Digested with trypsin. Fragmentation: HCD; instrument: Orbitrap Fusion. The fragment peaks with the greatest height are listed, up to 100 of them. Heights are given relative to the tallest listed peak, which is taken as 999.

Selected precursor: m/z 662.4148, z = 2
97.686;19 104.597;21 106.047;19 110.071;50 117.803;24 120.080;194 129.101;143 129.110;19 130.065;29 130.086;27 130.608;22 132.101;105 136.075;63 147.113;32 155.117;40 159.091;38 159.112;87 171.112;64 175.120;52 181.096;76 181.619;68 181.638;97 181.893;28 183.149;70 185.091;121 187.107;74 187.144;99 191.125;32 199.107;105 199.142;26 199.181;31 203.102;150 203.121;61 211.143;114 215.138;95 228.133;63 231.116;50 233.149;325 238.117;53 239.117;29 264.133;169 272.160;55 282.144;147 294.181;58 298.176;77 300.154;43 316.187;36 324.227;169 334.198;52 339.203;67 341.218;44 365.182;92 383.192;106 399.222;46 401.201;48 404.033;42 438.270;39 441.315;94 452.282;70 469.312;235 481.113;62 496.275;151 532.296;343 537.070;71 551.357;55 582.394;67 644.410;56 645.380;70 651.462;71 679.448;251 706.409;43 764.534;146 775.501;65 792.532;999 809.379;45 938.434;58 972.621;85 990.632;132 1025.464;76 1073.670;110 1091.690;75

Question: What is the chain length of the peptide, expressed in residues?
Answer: The peptide has 12 residues.

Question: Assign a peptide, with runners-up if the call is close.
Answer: KLNLPILPTTTI
P(correct): 99%

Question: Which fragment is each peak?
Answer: 132.101: y1 | 171.112: int. PT-CO | 181.096: int. PT-H2O | 183.149: int. LP-CO | 185.091: int. TT-H2O | 199.107: int. PT | 203.102: int. TT | 211.143: int. LP | 215.138: y2-H2O | 228.133: int. LN | 233.149: y2 | 282.144: int. PTT-H2O | 300.154: int. PTT | 316.187: y3-H2O | 324.227: int. LPI | 334.198: y3 | 339.203: b3-NH3 | 341.218: int. LNL | 401.201: int. PTTT | 438.270: int. LNLP | 441.315: a4 | 452.282: b4-NH3 | 469.312: b4 | 532.296: y5 | 645.380: y6 | 679.448: b6 | 764.534: a7 | 775.501: b7-NH3 | 792.532: b7 | 972.621: b9-H2O | 990.632: b9 | 1073.670: b10-H2O

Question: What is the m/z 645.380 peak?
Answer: The peak at m/z 645.380 is the ion y6, which here means the last 6 residues (LPTTTI), charge 1+.

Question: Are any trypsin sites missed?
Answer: The sequence shows 1: after K1.